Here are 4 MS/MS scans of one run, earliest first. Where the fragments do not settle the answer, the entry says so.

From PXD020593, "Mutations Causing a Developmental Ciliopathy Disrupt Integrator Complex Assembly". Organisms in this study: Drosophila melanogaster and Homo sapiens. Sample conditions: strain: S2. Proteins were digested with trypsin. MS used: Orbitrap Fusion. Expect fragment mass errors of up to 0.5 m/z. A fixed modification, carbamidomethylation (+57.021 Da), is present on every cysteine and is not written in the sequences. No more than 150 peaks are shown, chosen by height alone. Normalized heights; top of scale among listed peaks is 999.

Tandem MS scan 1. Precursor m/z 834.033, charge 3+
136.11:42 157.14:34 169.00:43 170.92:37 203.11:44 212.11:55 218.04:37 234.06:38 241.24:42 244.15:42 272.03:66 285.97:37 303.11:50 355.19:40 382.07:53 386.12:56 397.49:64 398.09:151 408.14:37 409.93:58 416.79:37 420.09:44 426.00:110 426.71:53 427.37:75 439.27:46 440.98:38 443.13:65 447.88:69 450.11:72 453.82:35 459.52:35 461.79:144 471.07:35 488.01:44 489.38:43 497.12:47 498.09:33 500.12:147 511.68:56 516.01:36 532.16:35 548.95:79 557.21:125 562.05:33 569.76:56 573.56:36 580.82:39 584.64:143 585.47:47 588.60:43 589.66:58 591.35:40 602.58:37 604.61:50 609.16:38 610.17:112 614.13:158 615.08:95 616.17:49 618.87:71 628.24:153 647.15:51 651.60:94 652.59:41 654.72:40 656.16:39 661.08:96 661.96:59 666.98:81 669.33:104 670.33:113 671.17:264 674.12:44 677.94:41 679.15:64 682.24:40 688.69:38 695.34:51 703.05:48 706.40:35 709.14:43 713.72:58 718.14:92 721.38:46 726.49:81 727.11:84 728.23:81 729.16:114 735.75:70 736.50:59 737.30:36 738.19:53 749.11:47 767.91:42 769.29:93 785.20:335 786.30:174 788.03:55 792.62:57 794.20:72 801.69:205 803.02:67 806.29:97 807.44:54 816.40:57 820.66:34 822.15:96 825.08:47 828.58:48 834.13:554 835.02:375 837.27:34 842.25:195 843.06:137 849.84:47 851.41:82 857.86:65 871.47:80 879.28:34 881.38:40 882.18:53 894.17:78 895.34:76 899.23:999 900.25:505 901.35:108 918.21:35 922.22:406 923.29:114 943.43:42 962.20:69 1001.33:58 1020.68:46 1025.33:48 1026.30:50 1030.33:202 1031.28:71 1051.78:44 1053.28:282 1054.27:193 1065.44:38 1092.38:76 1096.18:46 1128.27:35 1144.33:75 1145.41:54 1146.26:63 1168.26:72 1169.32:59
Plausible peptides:
1) SGPRPGGGAGGAMN[+0.9840]STNMGGGGGGGGGGGPR, leaning
2) SGPRPGGGAGGAMNSTN[+0.9840]MGGGGGGGGGGGPR, doubtful
Interpreted peaks (top candidate):
m/z 899.23: y13
m/z 900.25: y13 M+1
m/z 922.22: b12
m/z 785.20: y11
m/z 1053.28: b13
m/z 671.17: y9
m/z 801.69: b18²⁺
m/z 1030.33: y14
m/z 842.25: y12
m/z 1054.27: b13 M+1
m/z 786.30: y11 M+1
m/z 614.13: y8
m/z 628.24: b15²⁺
m/z 398.09: b4
m/z 500.12: y6
m/z 461.79: b12²⁺
m/z 584.64: b14²⁺
m/z 557.21: y7
m/z 923.29: b12 M+1
m/z 426.00: b11²⁺ or y5-NH3
m/z 851.41: b11
m/z 728.23: y10
m/z 666.98: y17²⁺
m/z 1144.33: y15
m/z 794.20: b10
m/z 1031.28: y14 M+1
m/z 272.03: y2
m/z 443.13: y5
m/z 386.12: y4
m/z 1145.41: y15 M+1
m/z 609.16: b7

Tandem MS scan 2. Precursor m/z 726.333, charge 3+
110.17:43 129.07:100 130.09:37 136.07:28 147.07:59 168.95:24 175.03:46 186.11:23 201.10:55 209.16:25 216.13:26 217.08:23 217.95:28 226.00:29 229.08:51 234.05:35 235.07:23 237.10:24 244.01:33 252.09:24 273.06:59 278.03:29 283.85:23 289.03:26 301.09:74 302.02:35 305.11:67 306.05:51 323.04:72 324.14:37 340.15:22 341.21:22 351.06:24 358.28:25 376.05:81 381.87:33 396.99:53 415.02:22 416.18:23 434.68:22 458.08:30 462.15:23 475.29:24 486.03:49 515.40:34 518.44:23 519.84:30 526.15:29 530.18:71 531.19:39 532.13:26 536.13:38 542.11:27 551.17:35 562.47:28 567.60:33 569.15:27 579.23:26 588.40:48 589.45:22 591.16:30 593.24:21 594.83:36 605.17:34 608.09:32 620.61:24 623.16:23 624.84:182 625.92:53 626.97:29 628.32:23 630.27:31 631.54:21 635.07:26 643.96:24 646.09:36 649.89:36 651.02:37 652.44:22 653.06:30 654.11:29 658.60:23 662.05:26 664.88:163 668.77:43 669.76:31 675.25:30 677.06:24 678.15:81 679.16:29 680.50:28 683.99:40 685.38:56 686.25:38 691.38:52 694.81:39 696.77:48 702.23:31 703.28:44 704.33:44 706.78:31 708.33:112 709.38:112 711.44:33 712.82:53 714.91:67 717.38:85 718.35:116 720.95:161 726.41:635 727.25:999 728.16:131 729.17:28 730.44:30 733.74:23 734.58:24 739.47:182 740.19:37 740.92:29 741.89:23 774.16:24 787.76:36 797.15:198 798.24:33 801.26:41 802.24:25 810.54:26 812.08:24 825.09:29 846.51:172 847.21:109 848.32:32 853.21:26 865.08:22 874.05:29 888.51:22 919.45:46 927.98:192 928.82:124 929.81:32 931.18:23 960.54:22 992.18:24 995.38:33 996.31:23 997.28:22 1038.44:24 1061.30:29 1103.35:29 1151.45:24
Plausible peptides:
1) ANHYVN[+0.9840]GGDFGNREDQINR, fairly confident
Mods: deamidation on N6
Interpreted peaks:
m/z 797.15: y14²⁺
m/z 927.98: y16²⁺
m/z 739.47: y13²⁺
m/z 846.51: y15²⁺
m/z 664.88: y17³⁺
m/z 323.04: b3
m/z 530.18: y4
m/z 305.11: b3-H2O
m/z 175.03: y1
m/z 110.17: Imm-H
m/z 136.07: Imm-Y
m/z 289.03: y2
m/z 186.11: b2
m/z 888.51: b16²⁺

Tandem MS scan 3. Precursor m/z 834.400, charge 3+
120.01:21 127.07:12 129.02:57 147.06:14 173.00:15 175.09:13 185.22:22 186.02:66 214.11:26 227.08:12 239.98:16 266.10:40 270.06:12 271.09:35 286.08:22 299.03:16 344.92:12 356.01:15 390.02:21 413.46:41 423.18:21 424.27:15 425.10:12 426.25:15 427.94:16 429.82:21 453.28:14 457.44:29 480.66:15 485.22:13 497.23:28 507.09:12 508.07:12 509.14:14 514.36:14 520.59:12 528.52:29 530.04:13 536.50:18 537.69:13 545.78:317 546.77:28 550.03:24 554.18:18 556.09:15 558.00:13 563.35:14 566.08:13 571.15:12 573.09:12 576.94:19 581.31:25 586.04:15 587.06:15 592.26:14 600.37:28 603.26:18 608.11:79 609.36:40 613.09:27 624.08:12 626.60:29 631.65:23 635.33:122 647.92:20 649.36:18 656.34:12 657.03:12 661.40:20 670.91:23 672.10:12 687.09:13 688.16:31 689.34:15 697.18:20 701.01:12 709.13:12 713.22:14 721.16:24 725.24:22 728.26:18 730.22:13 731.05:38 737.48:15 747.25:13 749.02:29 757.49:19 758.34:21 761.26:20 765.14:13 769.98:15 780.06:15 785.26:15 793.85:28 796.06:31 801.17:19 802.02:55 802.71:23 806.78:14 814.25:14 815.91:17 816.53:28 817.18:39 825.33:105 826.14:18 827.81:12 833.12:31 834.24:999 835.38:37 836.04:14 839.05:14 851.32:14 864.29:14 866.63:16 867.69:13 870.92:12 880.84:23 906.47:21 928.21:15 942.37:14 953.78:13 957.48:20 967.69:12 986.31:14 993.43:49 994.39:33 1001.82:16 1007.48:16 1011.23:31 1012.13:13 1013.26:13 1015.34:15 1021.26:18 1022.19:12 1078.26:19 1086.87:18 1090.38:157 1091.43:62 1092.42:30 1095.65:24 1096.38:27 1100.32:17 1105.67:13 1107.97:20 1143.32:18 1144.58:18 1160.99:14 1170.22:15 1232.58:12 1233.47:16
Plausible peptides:
1) GGGGGGGGGGNGN[+0.9840]GAANVAAPPAPGAPTAVGR, tentative
2) GGGGGGGGGGN[+0.9840]GNGAANVAAPPAPGAPTAVGR, doubtful
3) GGGGGGGGGGNGNGAAN[+0.9840]VAAPPAPGAPTAVGR, doubtful
Interpreted peaks (top candidate):
m/z 545.78: y12²⁺
m/z 1090.38: y12
m/z 635.33: b18²⁺
m/z 825.33: y9
m/z 1091.43: y12 M+1
m/z 993.43: y11
m/z 413.46: y9²⁺
m/z 528.52: b16²⁺
m/z 497.23: y11²⁺
m/z 600.37: y6
m/z 214.11: y2-H2O
m/z 286.08: b5
m/z 826.14: y9 M+1
m/z 728.26: y8
m/z 175.09: y1
m/z 571.15: b10
m/z 1232.58: y14

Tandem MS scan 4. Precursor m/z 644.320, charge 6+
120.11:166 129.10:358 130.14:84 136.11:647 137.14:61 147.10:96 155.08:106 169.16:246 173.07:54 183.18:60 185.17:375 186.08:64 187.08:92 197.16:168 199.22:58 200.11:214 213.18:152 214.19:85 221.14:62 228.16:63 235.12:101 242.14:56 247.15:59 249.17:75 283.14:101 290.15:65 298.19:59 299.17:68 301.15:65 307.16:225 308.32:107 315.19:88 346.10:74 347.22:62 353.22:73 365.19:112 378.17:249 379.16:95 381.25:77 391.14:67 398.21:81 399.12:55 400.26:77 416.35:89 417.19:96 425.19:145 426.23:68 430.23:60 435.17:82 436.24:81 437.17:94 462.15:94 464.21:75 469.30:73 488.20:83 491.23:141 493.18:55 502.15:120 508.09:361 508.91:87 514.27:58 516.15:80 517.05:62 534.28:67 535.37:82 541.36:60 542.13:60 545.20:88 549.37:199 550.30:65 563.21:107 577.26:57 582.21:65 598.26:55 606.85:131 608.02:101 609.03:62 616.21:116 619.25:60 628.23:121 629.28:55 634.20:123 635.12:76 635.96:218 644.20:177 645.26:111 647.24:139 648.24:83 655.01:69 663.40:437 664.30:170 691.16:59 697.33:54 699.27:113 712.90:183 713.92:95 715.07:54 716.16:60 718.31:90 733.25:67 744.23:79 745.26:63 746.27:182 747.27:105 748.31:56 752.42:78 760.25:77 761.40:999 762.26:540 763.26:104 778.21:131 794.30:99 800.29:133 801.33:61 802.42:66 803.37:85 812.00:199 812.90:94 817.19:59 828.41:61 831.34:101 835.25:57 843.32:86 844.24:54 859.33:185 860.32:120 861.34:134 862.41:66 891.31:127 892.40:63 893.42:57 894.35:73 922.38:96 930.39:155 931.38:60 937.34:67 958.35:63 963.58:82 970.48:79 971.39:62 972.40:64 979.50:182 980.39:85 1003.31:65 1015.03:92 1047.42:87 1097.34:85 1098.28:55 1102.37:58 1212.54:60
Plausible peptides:
1) GAADFTAQVIVLNHPGQIAN[+0.9840]GYTPVLDCHTAHIACK, fairly confident
Mods: deamidation on N20
Interpreted peaks:
m/z 761.40: y13²⁺
m/z 136.11: Imm-Y
m/z 663.40: y11²⁺
m/z 129.10: b2
m/z 378.17: y3
m/z 307.16: y2
m/z 200.11: b3
m/z 549.37: y9²⁺
m/z 812.00: y14²⁺
m/z 712.90: y12²⁺
m/z 979.50: y17²⁺
m/z 120.11: Imm-F
m/z 491.23: y4
m/z 861.34: b9
m/z 800.29: y7
m/z 606.85: y10²⁺
m/z 634.20: b7
m/z 628.23: y5
m/z 699.27: y6
m/z 563.21: b6
m/z 147.10: y1
m/z 462.15: b5
m/z 1015.03: y18²⁺
m/z 315.19: b4
m/z 545.20: b6-H2O
m/z 862.41: b9 M+1
m/z 290.15: y2-NH3
m/z 801.33: y7 M+1
m/z 629.28: y5 M+1